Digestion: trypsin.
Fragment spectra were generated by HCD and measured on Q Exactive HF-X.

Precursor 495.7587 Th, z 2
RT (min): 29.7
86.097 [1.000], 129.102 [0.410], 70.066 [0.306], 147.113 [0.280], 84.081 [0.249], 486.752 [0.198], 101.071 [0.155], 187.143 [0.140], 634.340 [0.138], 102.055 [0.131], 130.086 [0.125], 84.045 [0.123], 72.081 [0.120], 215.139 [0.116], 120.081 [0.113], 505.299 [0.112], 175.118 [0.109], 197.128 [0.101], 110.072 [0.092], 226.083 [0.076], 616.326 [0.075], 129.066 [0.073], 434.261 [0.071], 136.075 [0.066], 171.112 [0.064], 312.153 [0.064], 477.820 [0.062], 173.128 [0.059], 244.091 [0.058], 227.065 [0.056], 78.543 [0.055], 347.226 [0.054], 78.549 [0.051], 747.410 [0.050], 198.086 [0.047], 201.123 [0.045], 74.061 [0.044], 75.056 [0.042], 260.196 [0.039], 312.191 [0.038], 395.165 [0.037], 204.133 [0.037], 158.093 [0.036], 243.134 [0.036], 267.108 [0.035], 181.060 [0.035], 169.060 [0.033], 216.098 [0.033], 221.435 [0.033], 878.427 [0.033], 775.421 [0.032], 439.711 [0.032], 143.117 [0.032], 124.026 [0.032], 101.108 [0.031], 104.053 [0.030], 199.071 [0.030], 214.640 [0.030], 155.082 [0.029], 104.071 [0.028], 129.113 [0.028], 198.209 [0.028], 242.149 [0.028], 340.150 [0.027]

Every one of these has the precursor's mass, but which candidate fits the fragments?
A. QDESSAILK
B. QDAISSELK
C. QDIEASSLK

Selected: C, QDIEASSLK.

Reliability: firm
Explained peaks: y1 +K 147.113, y2 +L 260.196, y3 +S 347.226, y4 +S 434.261, y5 +A 505.299, y6 +E 634.340, y7 +I 747.410, b2 +QD 244.091, y1-H2O 129.102, y1-NH3 130.086, y6-H2O 616.326, b2-H2O 226.083, b2-NH3 227.065, b3-NH3 340.150, a1 101.071, a2 216.098, prec-H2O++ 486.752, internal-SL-CO 173.128, internal-SL 201.123, internal-IE-CO 215.139, internal-IE 243.134, imm(E-H2O) 84.045, imm(K-NH3) 84.081, imm(L/I) 86.097, imm(K) 101.108, imm(E) 102.055